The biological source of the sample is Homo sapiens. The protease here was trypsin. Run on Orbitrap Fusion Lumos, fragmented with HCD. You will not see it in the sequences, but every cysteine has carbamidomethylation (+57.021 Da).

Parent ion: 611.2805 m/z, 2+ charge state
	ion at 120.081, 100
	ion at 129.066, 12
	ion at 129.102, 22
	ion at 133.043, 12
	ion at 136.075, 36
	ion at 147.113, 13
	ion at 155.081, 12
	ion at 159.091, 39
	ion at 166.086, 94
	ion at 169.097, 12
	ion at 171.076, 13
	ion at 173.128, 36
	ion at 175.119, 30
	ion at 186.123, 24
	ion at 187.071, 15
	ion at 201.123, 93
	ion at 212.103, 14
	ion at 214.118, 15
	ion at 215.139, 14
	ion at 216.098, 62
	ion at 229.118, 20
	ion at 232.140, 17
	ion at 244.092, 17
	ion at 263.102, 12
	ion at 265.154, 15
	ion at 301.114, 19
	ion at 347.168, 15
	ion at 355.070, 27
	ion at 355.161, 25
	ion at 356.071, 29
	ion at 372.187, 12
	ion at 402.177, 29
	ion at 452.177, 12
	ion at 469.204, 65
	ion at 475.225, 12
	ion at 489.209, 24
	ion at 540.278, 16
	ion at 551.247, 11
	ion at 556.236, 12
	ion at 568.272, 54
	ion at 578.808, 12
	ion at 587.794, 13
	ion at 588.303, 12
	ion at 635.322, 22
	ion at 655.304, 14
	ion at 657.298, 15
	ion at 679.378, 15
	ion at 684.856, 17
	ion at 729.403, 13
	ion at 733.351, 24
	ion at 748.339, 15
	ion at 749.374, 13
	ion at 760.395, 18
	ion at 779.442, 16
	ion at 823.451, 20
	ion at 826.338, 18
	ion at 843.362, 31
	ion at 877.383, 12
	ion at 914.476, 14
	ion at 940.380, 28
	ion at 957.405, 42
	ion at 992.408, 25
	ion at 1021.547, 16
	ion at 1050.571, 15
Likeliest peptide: TNWSPAGENVF, confident
Modified residues: none
Formula: C55H76N14O18
Error: +0.2 ppm
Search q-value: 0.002
Neutral mass: 1220.546 Da
Residues the ladder does not order: T1-N2, P5-A6, G7-E8
Peak annotations: immonium F 120.08, immonium W 159.09, y1 166.09, b2 216.10, y2 265.15, internal GEN 301.11, internal PAGE 355.16, b3 402.18, internal PAGEN 469.20, b4 489.21, internal PAGENV 568.27, b6 657.30, y7 733.35, b8-NH3 826.34, b8 843.36, b9-NH3 940.38, b9 957.41